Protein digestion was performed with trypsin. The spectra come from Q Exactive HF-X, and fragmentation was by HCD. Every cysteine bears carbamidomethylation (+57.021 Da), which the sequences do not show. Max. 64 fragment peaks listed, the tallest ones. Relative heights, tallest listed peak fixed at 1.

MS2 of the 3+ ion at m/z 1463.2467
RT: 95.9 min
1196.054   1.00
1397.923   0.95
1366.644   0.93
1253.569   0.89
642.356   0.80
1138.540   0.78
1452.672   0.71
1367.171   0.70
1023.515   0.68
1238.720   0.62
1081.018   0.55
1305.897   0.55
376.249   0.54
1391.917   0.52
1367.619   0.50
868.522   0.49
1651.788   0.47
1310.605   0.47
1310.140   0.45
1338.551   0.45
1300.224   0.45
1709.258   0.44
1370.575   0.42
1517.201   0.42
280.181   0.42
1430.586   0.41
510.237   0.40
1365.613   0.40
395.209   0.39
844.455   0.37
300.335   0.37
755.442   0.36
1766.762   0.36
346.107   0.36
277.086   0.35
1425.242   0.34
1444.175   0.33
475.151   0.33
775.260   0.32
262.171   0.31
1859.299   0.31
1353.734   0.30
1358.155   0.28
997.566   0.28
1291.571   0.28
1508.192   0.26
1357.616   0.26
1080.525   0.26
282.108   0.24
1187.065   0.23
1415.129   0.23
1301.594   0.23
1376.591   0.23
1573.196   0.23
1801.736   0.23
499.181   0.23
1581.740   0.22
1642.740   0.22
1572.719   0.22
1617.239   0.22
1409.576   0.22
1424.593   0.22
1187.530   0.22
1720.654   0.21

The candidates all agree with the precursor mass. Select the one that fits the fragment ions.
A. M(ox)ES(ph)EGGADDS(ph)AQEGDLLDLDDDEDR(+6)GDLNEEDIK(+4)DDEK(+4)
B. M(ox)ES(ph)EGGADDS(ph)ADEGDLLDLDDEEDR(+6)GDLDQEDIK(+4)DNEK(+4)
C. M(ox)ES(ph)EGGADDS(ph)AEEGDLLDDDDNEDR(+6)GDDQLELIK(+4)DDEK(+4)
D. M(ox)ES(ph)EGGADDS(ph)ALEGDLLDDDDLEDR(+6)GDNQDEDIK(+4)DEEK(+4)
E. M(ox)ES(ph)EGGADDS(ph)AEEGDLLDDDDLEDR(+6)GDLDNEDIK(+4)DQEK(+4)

Best fit: C
How many b and y ions match? 9 for A, 4 for B, 21 for C, 4 for D and 12 for E.

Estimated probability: 99%
Peaks accounted for:
| m/z | ion |
|---|---|
| 280.181 | y2+ |
| 395.209 | y3+ |
| 510.237 | y4+ |
| 642.356 | y5+ |
| 755.442 | y6+ |
| 868.522 | y7+ |
| 997.566 | y8+ |
| 1238.720 | y10+ |
| 1353.734 | y11+ |
| 844.455 | y14++ |
| 1023.515 | y17++ |
| 1081.018 | y18++ |
| 1138.540 | y19++ |
| 1196.054 | y20++ |
| 1253.569 | y21++ |
| 1366.644 | y23++ |
| 1452.672 | y25++ |
| 1517.201 | y26++ |
| 1581.740 | y27++ |
| 1617.239 | y28++ |
| 277.086 | b2+ |
| 262.171 | y2-H2O+ |
| 1187.065 | y20-H2O++ |
| 1187.530 | y20-NH3++ |
| 1301.594 | y22-NH3++ |
| 1358.155 | y23-NH3++ |
| 1444.175 | y25-NH3++ |
| 1508.192 | y26-H2O++ |
| 1572.719 | y27-H2O++ |
| 1573.196 | y27-NH3++ |
| 1709.258 | y30-H3PO4++ |
| 1766.762 | y31-H3PO4++ |
| 1859.299 | y34-H3PO4++ |
| 346.107 | b3-H3PO4+ |
| 475.151 | b4-H3PO4+ |
| 775.260 | b8-H3PO4+ |
| 1430.586 | p-H3PO4+++ |